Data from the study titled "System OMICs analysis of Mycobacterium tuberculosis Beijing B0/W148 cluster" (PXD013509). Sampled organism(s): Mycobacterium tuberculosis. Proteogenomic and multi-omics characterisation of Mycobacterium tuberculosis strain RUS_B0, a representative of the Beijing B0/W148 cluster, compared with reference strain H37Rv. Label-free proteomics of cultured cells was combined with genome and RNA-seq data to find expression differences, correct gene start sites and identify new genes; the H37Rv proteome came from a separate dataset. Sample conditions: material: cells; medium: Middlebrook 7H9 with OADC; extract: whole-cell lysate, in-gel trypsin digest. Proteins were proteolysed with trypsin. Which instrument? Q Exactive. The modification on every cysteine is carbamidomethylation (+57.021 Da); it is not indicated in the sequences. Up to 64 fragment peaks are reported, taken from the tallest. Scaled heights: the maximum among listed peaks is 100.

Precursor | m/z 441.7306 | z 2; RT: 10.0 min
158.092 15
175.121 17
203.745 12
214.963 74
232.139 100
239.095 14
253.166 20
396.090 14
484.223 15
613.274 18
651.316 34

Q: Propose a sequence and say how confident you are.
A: LREHDGR - near certain

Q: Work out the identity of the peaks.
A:
175.121	y1
232.139	y2
484.223	y4
651.316	b5
158.092	y1-NH3
253.166	b2-NH3